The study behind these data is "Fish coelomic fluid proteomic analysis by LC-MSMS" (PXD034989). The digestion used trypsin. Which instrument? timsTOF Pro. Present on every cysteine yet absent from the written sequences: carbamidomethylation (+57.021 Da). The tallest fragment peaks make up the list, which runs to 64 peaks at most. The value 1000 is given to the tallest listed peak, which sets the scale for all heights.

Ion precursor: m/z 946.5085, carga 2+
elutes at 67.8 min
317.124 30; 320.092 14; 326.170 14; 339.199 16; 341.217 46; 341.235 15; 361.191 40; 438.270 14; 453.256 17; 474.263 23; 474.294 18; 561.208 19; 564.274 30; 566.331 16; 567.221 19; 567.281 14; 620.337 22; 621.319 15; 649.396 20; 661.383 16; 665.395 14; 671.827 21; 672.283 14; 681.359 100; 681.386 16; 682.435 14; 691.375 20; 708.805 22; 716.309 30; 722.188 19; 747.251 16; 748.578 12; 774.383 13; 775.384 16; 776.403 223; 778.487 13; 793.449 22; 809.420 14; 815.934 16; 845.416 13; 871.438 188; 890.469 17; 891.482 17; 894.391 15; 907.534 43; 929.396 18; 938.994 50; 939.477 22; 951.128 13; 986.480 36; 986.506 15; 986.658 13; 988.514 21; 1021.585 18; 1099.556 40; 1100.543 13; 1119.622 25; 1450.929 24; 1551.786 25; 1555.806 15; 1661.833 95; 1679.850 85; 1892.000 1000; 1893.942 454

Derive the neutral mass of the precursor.
1891.002 Da, i.e. (m/z − 1.00728) × 2.

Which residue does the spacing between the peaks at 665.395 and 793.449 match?
A gap of 128.054 fits glutamine (Q), residue mass 128.059.

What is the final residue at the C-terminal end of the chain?
Arginine [R].

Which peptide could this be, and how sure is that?
LVQPLNQLDPHYLEGR
How sure: 0.99

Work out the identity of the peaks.
| m/z | ion |
|---|---|
| 326.170 | int(LDP) |
| 339.199 | int(QPL) |
| 341.217 | b3 |
| 438.270 | b4 |
| 474.263 | y4 |
| 566.331 | int(PLNQL) |
| 665.395 | b6 |
| 681.359 | int(PLNQLD) |
| 774.383 | y6 |
| 776.403 | y13(2+) |
| 793.449 | b7 |
| 871.438 | y7 |
| 986.480 | y8 |
| 1021.585 | b9 |
| 1099.556 | y9 |
| 1551.786 | y13 |
| 1661.833 | y14-H2O |
| 1679.850 | y14 |
| 1892.000 | parent |